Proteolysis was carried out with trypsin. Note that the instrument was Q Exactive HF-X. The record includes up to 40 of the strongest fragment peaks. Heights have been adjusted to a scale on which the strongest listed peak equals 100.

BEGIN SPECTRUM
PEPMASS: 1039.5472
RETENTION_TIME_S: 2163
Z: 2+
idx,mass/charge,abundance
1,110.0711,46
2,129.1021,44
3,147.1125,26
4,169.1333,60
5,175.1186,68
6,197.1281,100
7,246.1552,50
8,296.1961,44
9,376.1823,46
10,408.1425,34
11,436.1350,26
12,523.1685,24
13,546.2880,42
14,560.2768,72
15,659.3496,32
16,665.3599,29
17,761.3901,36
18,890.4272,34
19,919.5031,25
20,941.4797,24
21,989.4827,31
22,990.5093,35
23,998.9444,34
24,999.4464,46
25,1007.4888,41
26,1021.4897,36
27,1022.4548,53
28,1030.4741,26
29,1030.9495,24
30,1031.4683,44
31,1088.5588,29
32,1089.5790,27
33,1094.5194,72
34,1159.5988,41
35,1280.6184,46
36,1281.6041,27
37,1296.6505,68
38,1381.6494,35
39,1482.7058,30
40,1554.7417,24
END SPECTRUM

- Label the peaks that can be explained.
  y1 +K = 147.1125; y3 +ND = 376.1823; y5 +GL = 546.2880; y7 +SQ = 761.3901; y8 +E = 890.4272; y9 +V = 989.4827; y10 +V = 1088.5588; y11 +A = 1159.5988; y12 +H = 1296.6505; y18^2 = 941.4797; b2 +PV = 197.1281; b3 +V = 296.1961; b9 = 919.5031; b13^2 = 659.3496; y1-18 = 129.1021; b7-18 = 665.3599; a2 = 169.1333; immonium H = 110.0711

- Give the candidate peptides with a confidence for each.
  PVVTNATVHAVVESQGLNDK (confidence 99%)

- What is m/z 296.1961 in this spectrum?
  The peak at m/z 296.1961 is assigned to b3, which represents the first 3 residues (PVV), charge 1+.

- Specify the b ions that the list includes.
  b2, b3, b9 and b13.

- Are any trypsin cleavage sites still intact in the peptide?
  No missed cleavages.